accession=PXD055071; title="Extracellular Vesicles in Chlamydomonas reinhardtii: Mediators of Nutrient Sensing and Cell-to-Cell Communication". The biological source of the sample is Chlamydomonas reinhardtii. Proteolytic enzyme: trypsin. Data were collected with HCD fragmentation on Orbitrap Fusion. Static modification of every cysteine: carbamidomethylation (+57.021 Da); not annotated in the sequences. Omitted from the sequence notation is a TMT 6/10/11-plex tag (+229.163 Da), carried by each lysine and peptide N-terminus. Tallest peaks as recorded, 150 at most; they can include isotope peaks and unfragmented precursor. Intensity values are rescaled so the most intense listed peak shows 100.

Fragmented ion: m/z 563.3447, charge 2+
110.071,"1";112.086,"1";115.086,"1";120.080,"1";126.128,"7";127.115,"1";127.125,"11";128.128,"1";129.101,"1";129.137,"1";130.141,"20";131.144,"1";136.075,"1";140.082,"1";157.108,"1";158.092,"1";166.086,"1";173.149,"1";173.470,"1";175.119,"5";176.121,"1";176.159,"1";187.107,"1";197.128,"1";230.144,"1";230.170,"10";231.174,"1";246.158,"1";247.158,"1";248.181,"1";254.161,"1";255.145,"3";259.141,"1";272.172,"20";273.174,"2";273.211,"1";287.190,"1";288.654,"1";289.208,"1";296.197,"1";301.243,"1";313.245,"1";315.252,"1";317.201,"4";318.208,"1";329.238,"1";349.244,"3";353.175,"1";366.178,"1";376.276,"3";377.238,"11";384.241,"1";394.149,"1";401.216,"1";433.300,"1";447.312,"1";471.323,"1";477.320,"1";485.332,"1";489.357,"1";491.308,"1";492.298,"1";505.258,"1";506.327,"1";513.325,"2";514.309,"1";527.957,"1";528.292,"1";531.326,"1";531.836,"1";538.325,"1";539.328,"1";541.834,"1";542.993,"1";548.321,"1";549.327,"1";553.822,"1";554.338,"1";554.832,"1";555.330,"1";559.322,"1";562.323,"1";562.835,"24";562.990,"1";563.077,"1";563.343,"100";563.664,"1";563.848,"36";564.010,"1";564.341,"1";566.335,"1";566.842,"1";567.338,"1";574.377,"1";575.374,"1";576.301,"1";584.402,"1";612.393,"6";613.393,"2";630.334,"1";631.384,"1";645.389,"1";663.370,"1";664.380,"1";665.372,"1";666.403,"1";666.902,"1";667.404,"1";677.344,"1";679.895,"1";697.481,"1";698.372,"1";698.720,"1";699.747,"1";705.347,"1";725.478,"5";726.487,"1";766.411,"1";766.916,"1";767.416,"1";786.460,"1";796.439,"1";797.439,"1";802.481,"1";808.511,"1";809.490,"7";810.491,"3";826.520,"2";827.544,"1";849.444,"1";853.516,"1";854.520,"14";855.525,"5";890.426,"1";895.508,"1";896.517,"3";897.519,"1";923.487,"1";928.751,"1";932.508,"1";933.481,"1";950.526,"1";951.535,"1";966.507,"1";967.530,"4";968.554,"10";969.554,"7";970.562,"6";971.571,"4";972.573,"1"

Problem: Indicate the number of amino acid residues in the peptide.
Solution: The peptide is 8 residues long.

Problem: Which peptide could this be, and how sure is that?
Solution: SPVVIEPR
Match probability: 0.98

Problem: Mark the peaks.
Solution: 112.086 (imm. R-17) | 126.128 (reporter ion) | 127.125 (reporter ion) | 128.128 (reporter ion) | 129.137 (reporter ion) | 130.141 (reporter ion) | 131.144 (reporter ion) | 157.108 (y(1)-18) | 158.092 (y(1)-17) | 175.119 (y(1)) | 176.121 (y(1)+i) | 197.128 (internal-PV) | 230.170 (tag ion) | 231.174 (tag ion+i) | 254.161 (y(2)-18) | 255.145 (y(2)-17) | 272.172 (y(2)) | 273.174 (y(2)+i) | 289.208 (a(1)) | 296.197 (internal-PVV) | 317.201 (b(1)) | 318.208 (b(1)+i) | 401.216 (y(3)) | 485.332 (a(3)) | 513.325 (b(3)) | 538.325 (internal-PVVIE) | 554.338 (parent-18(2+)) | 554.832 (parent-17(2+)) | 555.330 (parent-17(2+)+i) | 563.343 (parent(2+)) | 563.848 (parent(2+)+i) | 584.402 (a(4)) | 612.393 (b(4)) | 613.393 (b(4)+i) | 697.481 (a(5)) | 725.478 (b(5)) | 726.487 (b(5)+i) | 809.490 (y(7)) | 810.491 (y(7)+i) | 826.520 (a(6)) | 854.520 (b(6)) | 855.525 (b(6)+i)